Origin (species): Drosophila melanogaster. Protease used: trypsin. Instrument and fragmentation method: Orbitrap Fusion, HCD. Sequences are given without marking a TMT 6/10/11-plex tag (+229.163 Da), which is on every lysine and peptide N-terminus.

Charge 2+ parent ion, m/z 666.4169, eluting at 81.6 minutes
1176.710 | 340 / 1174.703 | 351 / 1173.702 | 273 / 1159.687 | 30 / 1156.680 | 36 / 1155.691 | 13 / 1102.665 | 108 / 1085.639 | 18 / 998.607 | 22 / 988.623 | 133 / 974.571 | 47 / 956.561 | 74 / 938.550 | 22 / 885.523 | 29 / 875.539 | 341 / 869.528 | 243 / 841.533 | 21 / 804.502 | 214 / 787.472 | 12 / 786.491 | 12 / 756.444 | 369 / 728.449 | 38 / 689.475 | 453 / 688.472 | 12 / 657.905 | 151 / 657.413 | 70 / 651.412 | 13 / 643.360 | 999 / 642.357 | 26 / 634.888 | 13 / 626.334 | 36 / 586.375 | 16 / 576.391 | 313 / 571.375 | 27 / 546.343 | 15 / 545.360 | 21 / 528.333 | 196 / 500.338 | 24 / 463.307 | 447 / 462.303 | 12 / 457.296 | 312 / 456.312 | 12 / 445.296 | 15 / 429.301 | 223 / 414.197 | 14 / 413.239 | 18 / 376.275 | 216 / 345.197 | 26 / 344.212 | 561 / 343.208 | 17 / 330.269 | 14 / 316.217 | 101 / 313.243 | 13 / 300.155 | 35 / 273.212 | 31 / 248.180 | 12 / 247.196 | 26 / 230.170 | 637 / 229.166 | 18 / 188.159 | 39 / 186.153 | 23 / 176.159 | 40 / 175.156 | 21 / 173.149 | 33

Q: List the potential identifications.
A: NIADIISK
Confidence: very high, 99%
Could also be: n/a

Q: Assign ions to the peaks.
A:
tag ion	230.170
IAD internal	300.155
a1	316.217
b1	344.212
y1	376.275
IADI internal	413.239
a2	429.301
y2-H2O	445.296
b2	457.296
y2	463.307
a3	500.338
b3	528.333
y3	576.391
b4-NH3	626.334
b4	643.360
parent-H2O^2	657.413
parent-NH3^2	657.905
y4	689.475
a5	728.449
b5	756.444
y5-H2O	786.491
y5-NH3	787.472
y5	804.502
a6	841.533
b6	869.528
y6	875.539
b7-H2O	938.550
b7	956.561
y7	988.623